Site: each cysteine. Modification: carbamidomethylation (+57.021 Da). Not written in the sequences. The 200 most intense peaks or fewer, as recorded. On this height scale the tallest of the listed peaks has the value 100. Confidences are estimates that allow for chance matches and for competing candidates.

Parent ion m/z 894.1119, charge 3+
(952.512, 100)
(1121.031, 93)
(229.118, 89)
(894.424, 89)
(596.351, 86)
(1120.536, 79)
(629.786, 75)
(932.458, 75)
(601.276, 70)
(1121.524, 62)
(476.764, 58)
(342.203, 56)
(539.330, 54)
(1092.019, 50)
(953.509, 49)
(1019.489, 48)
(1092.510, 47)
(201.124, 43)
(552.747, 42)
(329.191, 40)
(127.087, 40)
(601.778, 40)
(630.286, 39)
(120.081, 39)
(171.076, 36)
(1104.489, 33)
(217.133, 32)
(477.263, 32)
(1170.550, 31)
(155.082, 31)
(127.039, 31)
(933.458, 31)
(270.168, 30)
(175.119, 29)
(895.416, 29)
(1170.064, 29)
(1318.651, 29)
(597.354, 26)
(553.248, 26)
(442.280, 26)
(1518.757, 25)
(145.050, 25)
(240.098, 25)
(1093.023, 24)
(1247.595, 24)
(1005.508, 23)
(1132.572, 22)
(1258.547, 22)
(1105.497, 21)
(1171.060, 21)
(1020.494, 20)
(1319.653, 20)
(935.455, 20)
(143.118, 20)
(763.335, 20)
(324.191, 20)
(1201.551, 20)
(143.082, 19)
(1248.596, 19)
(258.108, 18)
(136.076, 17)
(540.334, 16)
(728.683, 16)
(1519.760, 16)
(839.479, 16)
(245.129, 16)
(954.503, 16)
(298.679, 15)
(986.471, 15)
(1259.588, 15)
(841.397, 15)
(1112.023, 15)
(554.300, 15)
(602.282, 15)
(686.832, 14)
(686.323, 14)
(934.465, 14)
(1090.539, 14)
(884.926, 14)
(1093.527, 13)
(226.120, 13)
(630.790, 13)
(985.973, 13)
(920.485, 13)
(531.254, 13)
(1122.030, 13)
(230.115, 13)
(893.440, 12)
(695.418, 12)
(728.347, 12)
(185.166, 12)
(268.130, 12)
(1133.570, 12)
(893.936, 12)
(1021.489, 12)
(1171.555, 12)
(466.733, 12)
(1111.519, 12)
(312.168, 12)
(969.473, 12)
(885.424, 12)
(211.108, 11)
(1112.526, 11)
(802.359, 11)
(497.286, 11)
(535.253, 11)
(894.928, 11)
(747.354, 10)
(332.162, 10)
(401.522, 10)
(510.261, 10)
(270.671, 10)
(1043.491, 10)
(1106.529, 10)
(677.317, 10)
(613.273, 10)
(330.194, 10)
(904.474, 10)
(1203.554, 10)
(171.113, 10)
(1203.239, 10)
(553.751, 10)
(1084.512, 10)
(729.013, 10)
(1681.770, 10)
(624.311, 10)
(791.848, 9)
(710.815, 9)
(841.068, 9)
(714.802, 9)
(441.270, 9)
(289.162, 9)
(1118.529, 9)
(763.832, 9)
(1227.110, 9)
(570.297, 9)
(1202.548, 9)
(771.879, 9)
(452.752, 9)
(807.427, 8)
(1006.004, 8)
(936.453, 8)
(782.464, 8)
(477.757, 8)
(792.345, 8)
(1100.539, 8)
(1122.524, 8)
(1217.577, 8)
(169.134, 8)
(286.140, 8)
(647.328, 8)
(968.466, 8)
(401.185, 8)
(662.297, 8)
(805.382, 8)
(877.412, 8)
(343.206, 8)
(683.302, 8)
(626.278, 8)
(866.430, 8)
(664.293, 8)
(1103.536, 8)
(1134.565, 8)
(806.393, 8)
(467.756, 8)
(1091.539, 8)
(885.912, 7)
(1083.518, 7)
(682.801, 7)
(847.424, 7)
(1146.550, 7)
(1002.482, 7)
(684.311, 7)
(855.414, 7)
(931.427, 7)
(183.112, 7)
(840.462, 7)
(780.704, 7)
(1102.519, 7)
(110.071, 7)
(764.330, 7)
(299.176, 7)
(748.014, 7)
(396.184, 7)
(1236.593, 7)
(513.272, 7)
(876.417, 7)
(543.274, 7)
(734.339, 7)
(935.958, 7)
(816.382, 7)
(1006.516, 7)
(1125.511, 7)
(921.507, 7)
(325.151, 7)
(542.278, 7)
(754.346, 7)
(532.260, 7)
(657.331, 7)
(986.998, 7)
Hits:
1) EVIVGPDTTSYSLADLSPSTHYTAR [99%]
Modified residues: none
Elemental formula: C117H182N30O42
Precursor error: +4.1 ppm
Intensity explained: 33%
Order not shown by the fragments: E1-V2, S10-Y11, S12-L13, P18-T20, Y22-A24
Fragment matches:
y21++ iso1 1121.03
b2+ 229.12
y21++ 1120.54
y8+ 932.46
y21++ iso2 1121.52
b3+ 342.20
y20++ 1092.02
y9+ 1019.49
a2+ 201.12
y3-H2O+ 329.19
y8+ iso1 933.46
y1+ 175.12
y22++ 1170.06
y12+ 1318.65
y14+ 1518.76
y11+ 1247.60
y10+ 1132.57
y9+ iso1 1020.49
y12+ iso1 1319.65
y17++ 935.46
b3-H2O+ 324.19
y11+ iso1 1248.60
immonium Y 136.08
y14+ iso1 1519.76
y18++ iso1 986.47
y21-H2O++ iso1 1112.02
y8+ iso2 934.47
y16++ 884.93
y18++ 985.97
y21++ iso3 1122.03
internal PST-H2O 268.13
y10+ iso1 1133.57
y9+ iso2 1021.49
y8++ 466.73
y21-H2O++ 1111.52
y16++ iso1 885.42
b2-H2O+ 211.11
y21-H2O++ iso2 1112.53
y4+ 510.26
y19++ 1043.49
y3-H2O+ iso1 330.19
y11++ 624.31
b4+ 441.27
y17++ iso2 936.45
internal PST 286.14
y5+ 647.33
b3+ iso1 343.21
y10+ iso2 1134.57
y20-NH3++ 1083.52
immonium H 110.07
y16-NH3++ 876.42
y17++ iso1 935.96

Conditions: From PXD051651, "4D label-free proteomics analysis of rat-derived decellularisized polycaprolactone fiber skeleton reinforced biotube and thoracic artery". The sample analysed here came from Rattus norvegicus. The sample: material: decellularized polycaprolactone fiber reinforced biotube. Digestion of the proteins employed trypsin. Data were collected with HCD fragmentation on Orbitrap Fusion.